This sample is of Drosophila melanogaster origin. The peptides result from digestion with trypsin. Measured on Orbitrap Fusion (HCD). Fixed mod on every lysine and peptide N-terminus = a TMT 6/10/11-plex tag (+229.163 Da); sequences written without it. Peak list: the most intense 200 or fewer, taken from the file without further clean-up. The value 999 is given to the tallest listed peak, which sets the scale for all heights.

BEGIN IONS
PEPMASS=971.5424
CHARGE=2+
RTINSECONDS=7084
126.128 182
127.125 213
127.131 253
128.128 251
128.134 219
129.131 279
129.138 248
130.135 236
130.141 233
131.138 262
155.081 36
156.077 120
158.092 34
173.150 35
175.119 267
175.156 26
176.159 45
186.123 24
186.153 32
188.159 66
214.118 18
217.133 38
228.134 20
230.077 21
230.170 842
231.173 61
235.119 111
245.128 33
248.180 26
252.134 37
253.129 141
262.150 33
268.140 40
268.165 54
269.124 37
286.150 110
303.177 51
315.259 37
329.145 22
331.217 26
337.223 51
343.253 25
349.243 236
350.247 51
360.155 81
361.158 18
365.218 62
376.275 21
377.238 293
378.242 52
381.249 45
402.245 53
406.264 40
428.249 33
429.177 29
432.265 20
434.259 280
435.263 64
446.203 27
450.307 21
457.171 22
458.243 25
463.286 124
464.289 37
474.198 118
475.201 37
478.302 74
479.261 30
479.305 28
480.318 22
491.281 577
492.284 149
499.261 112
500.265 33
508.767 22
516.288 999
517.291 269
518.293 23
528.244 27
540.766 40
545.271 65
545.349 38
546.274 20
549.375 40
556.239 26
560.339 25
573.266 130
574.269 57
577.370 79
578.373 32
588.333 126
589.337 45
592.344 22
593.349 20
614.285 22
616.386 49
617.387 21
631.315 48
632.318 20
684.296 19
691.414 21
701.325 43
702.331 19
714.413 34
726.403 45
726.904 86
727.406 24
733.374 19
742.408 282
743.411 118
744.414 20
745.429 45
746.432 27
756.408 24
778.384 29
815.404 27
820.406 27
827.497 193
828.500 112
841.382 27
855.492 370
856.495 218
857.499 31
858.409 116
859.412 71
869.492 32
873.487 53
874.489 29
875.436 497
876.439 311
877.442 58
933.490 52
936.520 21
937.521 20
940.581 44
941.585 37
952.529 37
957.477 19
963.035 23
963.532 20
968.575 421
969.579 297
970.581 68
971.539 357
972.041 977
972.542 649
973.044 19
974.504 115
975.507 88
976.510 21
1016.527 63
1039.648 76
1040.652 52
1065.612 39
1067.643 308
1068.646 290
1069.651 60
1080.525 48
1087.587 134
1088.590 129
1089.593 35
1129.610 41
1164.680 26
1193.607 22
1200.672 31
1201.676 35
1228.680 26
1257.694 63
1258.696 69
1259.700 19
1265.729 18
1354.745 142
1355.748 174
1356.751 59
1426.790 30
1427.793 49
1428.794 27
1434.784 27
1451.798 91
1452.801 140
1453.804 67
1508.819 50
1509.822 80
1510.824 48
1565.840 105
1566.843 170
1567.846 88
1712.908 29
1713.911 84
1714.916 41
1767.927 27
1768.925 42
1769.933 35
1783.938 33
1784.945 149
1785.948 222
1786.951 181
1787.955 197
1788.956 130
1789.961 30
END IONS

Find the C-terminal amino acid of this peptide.
R, arginine.

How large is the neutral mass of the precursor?
1941.070 Da, where the mass equals 2 times (m/z − 1.00728).

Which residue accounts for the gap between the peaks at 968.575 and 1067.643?
The gap is 99.068, which matches valine (V), residue mass 99.068.

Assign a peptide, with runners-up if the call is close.
FGGPPGILVPFDNVQR (confidence 0.99)

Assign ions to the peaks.
ion	m/z
y4	516.29
whole tag	230.17
b3	491.28
y7	875.44
b8	968.58
b7	855.49
precursor^2	971.54
y7 13C	876.44
b9	1067.64
b8 13C	969.58
b1	377.24
b9 13C	1068.65
b6	742.41
b2	434.26
reporter ion	129.13
y4 13C	517.29
y1	175.12
reporter ion	131.14
reporter ion	127.13
reporter ion	128.13
reporter ion	129.14
reporter ion	130.14
a1	349.24
reporter ion	130.14
reporter ion	128.13
b7 13C	856.50
reporter ion	127.13
a7	827.50
reporter ion	126.13
y12 13C	1355.75
y15 13C	1566.84
b3 13C	492.28
y12	1354.75
y13 13C	1452.80
y9	1087.59
PFDNV internal	573.27
y9 13C	1088.59
b4	588.33
a3	463.29
PFDN internal	474.20
b6 13C	743.41
y7-NH3	858.41
y8	974.50
a7 13C	828.50
y4-NH3	499.26
y2-NH3	286.15
y15	1565.84
y13	1451.80
y8 13C	975.51
y15 13C2	1567.85
PFD internal	360.16
y14 13C	1509.82
PPGILV internal	577.37
a9	1039.65
PPGIL internal	478.30
y7-NH3 13C	859.41
y11 13C	1258.70
b8 13C2	970.58
y13 13C2	1453.80
b2 13C	435.26
y11	1257.69
PPGI internal	365.22
whole tag 13C	231.17
b9 13C2	1069.65
y12 13C2	1356.75
y7 13C2	877.44
PFDNV internal 13C	574.27
PGI internal	268.17
y3	402.25
b1 13C	378.24
a9 13C	1040.65
y2	303.18
a1 13C	350.25
y14	1508.82
b12 13C	1427.79
y5	631.32
y14 13C2	1510.82
b4 13C	589.34
PGIL internal	381.25
y13^2	726.40
a8	940.58
PFDNVQ internal	701.33
a2	406.26
PF-CO internal	217.13
PFDN internal 13C	475.20
a8 13C	941.59
a3 13C	464.29
GPP internal	252.13
GP internal	155.08
y9 13C2	1089.59
y10 13C	1201.68
y1-NH3	158.09
a6	714.41
y4-NH3 13C	500.27
PF internal	245.13
PPGILV internal 13C	578.37
y10	1200.67
b7 13C2	857.50
b12	1426.79
y6	778.38
PPGIL internal 13C	479.31
b12 13C2	1428.79
y13-NH3	1434.78
a4	560.34
NV-CO internal	186.12
precursor-NH3^2	963.04
y4 13C2	518.29
DNV internal	329.15
PGILV internal	480.32
y5-NH3	614.29
DN internal	230.08
y8 13C2	976.51
precursor-NH3^2 13C	963.53
y5 13C	632.32
VQ internal	228.13
b6 13C2	744.41
PFDNVQ internal 13C	702.33
y11 13C2	1259.70
y8-NH3	957.48
NV internal	214.12
PFD internal 13C	361.16

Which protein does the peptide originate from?
Flapper, isoform A (flap, Q9W294), residues 1037 to 1052.

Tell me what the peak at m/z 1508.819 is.
At m/z 1508.819: y14, corresponding to the last 14 residues (GPPGILVPFDNVQR), charge 1+.